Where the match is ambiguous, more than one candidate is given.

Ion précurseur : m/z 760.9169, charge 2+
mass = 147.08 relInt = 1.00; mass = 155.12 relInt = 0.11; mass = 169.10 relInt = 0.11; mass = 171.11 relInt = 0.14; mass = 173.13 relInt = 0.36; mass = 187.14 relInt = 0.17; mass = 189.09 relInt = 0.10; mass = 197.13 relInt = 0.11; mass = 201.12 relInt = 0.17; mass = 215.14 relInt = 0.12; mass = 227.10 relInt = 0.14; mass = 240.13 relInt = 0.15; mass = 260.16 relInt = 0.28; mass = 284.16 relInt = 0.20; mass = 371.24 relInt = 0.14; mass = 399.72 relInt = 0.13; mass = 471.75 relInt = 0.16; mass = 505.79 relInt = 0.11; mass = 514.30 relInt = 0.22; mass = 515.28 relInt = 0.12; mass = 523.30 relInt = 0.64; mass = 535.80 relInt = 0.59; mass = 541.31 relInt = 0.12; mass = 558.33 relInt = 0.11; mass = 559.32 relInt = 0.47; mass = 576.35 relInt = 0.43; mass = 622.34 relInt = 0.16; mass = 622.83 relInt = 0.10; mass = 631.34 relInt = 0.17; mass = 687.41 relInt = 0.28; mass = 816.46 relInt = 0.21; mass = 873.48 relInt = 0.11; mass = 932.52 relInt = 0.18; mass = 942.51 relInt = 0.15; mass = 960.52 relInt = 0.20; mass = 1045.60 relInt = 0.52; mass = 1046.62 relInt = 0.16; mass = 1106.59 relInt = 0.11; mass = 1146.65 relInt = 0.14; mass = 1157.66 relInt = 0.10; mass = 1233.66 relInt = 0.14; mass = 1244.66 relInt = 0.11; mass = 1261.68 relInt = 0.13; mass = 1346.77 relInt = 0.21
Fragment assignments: 147.08 -> y1 +Q, 260.16 -> y2 +I, 371.24 -> b3 +RIT, 559.32 -> b5 +ST, 687.41 -> b6 +K, 816.46 -> b7 +E, 873.48 -> b8 +G, 960.52 -> b9 +S, 1261.68 -> b12 +ITS, 631.34 -> b12^2+, 541.31 -> b5-H2O, 399.72 -> b7-H2O^2+, 942.51 -> b9-H2O, 471.75 -> b9-H2O^2+, 1244.66 -> b12-NH3, 622.34 -> b12-H2O^2+, 622.83 -> b12-NH3^2+, 932.52 -> a9, 173.13 -> int. SI-CO, 187.14 -> int. IT-CO, 189.09 -> int. TS, 197.13 -> int. IT-H2O, 201.12 -> int. SI, 215.14 -> int. IT
Peptide matches:
  RITSTKEGSITSIQ, 99%
Chemical formula: C63H113N19O24
Theoretical neutral mass: 1519.8206 Da
Mass error: -0.9 ppm
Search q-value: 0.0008
Neutral mass: 1519.819 Da

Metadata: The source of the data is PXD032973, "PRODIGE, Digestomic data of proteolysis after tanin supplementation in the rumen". The sample was taken from Medicago x varia. The study examines how tannin supplementation affects the fate of dietary alfalfa protein along the ruminant digestive tract, using a dynamic in vitro digester under controlled conditions. Peptides and proteins released during digestion were identified by high-resolution LC-MS/MS with label-free quantitation. Digestion protocol: none (no protease).